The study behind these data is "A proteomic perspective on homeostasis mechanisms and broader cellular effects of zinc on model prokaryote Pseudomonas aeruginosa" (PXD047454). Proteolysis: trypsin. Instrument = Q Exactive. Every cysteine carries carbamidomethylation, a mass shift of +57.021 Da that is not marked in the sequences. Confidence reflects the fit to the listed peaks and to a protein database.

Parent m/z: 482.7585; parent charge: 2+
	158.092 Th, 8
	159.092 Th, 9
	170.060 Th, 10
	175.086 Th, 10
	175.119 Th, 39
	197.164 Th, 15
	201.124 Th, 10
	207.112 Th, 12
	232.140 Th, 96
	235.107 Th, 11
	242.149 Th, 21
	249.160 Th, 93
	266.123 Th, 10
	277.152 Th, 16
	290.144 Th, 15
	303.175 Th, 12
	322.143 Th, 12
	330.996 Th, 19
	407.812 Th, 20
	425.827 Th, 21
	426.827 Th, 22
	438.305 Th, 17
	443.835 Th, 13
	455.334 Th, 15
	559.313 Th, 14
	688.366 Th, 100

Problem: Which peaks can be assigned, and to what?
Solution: 175.119 [y1 +R]; 232.140 [y2 +G]; 559.313 [y5 +VLD]; 688.366 [y6 +E]; 277.152 [b2 +LY]; 158.092 [y1-NH3]; 249.160 [a2]

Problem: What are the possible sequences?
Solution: LYEVLDGR 0.98

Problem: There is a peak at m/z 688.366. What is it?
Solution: The peak at m/z 688.366 is y6: the last 6 residues (EVLDGR), charge 1+.

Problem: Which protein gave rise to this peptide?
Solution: Glutathione S-transferase (PA1623, Q9I399), residues 136 to 143.

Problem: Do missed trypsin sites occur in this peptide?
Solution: None present.

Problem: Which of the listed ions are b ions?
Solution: b2.